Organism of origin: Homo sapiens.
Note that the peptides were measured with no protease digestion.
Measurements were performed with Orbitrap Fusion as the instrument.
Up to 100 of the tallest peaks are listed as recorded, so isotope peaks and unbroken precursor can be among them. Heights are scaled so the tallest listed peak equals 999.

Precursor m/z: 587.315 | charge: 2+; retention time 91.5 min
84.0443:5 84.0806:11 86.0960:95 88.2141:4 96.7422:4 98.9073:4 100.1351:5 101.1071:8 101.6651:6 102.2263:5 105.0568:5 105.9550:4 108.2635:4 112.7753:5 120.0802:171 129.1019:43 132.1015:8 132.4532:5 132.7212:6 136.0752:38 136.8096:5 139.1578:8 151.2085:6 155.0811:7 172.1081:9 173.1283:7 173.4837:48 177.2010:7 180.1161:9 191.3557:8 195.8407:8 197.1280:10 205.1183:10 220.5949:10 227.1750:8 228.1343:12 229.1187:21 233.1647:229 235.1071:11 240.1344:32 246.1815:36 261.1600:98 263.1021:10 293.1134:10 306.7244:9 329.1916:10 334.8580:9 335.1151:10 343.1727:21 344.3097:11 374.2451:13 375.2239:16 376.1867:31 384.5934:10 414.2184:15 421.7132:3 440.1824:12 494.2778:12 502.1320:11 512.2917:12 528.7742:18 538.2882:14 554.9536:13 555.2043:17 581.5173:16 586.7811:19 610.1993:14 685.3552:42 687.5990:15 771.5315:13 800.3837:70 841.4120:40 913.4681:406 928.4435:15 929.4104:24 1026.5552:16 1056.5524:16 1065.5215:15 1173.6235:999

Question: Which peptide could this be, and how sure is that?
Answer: {"FILDFYEKV": "very strong"}

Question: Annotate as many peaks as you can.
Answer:
246.1815 → y2 +KV
375.2239 → y3 +E
538.2882 → y4 +Y
685.3552 → y5 +F
800.3837 → y6 +D
913.4681 → y7 +L
1026.5552 → y8 +I
261.1600 → b2 +FI
374.2451 → b3 +L
928.4435 → b7
528.7742 → b8++ +K
233.1647 → a2
1173.6235 → p
227.1750 → internal IL
229.1187 → internal LD
235.1071 → internal DF-CO
263.1021 → internal DF
293.1134 → internal YE
376.1867 → internal LDF
440.1824 → internal FYE
84.0443 → imm E-H2O
84.0806 → imm K-NH3
86.0960 → imm L/I
101.1071 → imm K
120.0802 → imm F
136.0752 → imm Y

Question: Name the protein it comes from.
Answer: Centromere protein I (CENPI, Q92674), residues 560 to 568.

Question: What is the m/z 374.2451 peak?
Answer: The identity of the m/z 374.2451 peak is b3: the first 3 residues (FIL), charge 1+.

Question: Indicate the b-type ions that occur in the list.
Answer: b2, b3, b7 and b8.

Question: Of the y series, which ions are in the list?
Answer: y2, y3, y4, y5, y6, y7 and y8.